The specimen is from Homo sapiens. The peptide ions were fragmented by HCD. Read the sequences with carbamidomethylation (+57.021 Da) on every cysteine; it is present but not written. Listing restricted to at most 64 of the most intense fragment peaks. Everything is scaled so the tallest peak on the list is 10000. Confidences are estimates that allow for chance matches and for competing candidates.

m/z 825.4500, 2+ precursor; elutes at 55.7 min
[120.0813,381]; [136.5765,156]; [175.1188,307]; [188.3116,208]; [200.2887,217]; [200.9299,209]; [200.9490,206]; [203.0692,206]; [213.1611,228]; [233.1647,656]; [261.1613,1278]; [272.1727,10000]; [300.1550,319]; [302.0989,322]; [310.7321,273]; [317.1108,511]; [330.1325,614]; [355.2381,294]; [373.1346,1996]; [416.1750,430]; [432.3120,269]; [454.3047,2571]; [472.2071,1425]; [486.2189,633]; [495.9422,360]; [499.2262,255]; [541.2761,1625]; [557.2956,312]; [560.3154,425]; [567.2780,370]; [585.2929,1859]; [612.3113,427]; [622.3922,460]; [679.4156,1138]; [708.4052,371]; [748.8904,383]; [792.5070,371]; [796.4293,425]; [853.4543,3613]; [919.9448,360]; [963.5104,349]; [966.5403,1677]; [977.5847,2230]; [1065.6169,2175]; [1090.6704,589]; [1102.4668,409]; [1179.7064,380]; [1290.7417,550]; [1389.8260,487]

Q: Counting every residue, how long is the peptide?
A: Peptide length = 17 residues.

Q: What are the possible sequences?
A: VDDAAIVLGALAGPDPR (confidence 99%)

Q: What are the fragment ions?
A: 175.1188 y_1; 213.1611 internal IV; 272.1727 y_2; 302.0989 internal DDA; 330.1325 b_3; 355.2381 internal AAIV; 373.1346 internal DDAA; 472.2071 b_5; 541.2761 y_5; 557.2956 a_6; 567.2780 b_6-H2O; 585.2929 b_6; 612.3113 y_6; 796.4293 y_8; 853.4543 y_9; 966.5403 y_10; 1065.6169 y_11

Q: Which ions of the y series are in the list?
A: y1, y2, y5, y6, y8, y9, y10 and y11.

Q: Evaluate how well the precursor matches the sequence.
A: We calculate m/z 825.4465, so the error is +4.2 ppm.